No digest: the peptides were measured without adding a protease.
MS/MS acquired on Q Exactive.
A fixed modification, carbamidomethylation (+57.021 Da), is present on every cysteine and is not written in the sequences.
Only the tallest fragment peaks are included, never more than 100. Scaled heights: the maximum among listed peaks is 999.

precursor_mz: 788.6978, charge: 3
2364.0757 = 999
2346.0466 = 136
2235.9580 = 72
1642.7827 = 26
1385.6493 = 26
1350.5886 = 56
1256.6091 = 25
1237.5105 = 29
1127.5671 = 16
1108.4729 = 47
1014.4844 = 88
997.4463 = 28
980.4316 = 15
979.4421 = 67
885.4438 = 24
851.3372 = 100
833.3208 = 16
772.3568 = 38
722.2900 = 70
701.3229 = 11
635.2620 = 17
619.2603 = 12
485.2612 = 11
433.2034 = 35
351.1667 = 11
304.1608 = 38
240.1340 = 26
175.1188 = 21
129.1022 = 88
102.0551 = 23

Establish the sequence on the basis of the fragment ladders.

With m/z 788.6978 and charge 3+, the precursor has a neutral mass of 2363.072 Da.

y-ion series, C-terminus onward, starting at 19.018 (water plus a proton):
y1 175.1188: +156.1010 = R
y2 304.1608: +129.0420 = E
y3 433.2034: +129.0426 = E
y5 635.2620: +202.0586 = tentatively A + M, or D + S, order unknown
y6 722.2900: +87.0280 = S
y7 851.3372: +129.0472 = E
y8 979.4421: +128.1049 = K
y9 1108.4729: +129.0308 = E
y10 1237.5105: +129.0376 = E
y11 1350.5886: +113.0781 = L/I
y? 2235.9580: +885.3694 = a gap (residues unknown)
What remains between the final y ion and the whole peptide (MH+)? 128.12 = K

Reading the b ions from the N-terminus, with a proton (1.007) as the start:
b? 701.3229: +700.3156 = a gap (residues unknown)
b? 772.3568: +71.0339 = A
b? 885.4438: +113.0870 = L/I
b? 1014.4844: +129.0406 = E
b? 1127.5671: +113.0827 = L/I
b? 1256.6091: +129.0420 = E
b? 1385.6493: +129.0402 = E
b? 1642.7827: +257.1334 = tentatively A + W, or E + K, or R + T, order unknown

The complement of y 2235.9580 lies 572.19 from b 701.3229: a gap (residues unknown)

Reading, N- to C-terminus: K<572.19>ALELEEKES<202.0586>EER (unresolved stretches are given as masses). L is written for L/I.

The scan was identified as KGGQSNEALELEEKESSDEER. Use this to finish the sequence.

572.19 Da is GGQSNE, whose residues add up to 572.219.
202.0586 Da is SD, whose residues add up to 202.059.
Total: 2363.072 Da calculated, 2363.072 Da from the precursor.

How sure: almost certain, 99%
Labelled peaks: 175.1188 = y(1) | 304.1608 = y(2) | 433.2034 = y(3) | 635.2620 = y(5) | 722.2900 = y(6) | 851.3372 = y(7) | 979.4421 = y(8) | 1108.4729 = y(9) | 1237.5105 = y(10) | 619.2603 = y(10)(2+) | 1350.5886 = y(11) | 997.4463 = y(17)(2+) | 2235.9580 = y(20) | 701.3229 = b(7) | 351.1667 = b(7)(2+) | 772.3568 = b(8) | 885.4438 = b(9) | 1014.4844 = b(10) | 1127.5671 = b(11) | 1256.6091 = b(12) | 1385.6493 = b(13) | 1642.7827 = b(15) | 833.3208 = y(7)-H2O | 2364.0757 = parent | 485.2612 = int LELE | 102.0551 = immonium E